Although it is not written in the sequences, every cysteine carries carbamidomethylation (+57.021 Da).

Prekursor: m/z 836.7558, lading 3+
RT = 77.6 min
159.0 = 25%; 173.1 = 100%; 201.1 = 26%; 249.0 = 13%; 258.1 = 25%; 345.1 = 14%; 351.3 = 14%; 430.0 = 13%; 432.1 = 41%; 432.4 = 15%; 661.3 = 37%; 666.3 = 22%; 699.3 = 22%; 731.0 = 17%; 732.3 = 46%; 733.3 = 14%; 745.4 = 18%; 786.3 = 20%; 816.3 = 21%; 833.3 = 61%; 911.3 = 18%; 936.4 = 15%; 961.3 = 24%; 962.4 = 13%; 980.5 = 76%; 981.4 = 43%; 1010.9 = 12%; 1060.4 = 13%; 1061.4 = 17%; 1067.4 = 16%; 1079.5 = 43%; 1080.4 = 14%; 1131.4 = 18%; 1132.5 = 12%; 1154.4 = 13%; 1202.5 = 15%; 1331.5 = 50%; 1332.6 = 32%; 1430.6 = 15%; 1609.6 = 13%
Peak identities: 351.3 y3, 745.4 y6, 816.3 y7, 432.1 y11³⁺, 1609.6 y13, 911.3 y15²⁺, 732.3 y18³⁺, 1154.4 y20²⁺, 201.1 b2, 258.1 b3, 786.3 b8, 1010.9 b18²⁺, 1079.5 b19²⁺, 936.4 y8-NH3, 1067.4 b10-H2O, 173.1 a2, 159.0 immonium W
Peptide call: TVGGKEDVIWELLN(deam)HAQEHFGK - 0.45
Neutral mass: 2507.246 Da

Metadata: The proteins underwent trypsin digestion. Fragmentation technique: HCD. Fragments were measured at unit resolution, so match them within 0.5 m/z.